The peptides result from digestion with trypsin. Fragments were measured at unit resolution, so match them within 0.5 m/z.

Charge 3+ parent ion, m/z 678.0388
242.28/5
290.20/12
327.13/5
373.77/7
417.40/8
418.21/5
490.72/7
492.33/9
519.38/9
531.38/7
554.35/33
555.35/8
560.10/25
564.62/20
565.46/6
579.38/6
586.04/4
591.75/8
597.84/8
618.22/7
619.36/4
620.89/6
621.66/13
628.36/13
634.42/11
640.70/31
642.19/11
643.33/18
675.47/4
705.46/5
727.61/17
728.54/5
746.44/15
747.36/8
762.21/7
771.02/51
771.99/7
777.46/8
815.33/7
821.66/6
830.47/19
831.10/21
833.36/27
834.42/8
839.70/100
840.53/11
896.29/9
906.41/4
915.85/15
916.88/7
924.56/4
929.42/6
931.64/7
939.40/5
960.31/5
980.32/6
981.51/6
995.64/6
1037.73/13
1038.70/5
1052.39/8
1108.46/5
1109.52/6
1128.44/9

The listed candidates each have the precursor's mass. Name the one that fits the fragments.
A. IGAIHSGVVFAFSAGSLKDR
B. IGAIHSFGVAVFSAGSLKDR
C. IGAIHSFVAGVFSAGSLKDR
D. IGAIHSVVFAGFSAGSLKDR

Chosen: D (IGAIHSVVFAGFSAGSLKDR). Matched ions (b and y): 24 for A, 22 for B, 22 for C and 30 for D.

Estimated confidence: high
Assigned peaks: 290.20: y(2), 531.38: y(4), 675.47: y(6), 746.44: y(7), 373.77: y(7)++, 833.36: y(8), 417.40: y(8)++, 519.38: y(10)++, 628.36: y(12)++, 727.61: y(14)++, 771.02: y(15)++, 839.70: y(16)++, 560.10: y(16)+++, 896.29: y(17)++, 931.64: y(18)++, 621.66: y(18)+++, 640.70: y(19)+++, 242.28: b(3), 492.33: b(5), 579.38: b(6), 777.46: b(8), 924.56: b(9), 995.64: b(10), 830.47: y(16)-H2O++, 747.36: y(7) M+1, 834.42: y(8) M+1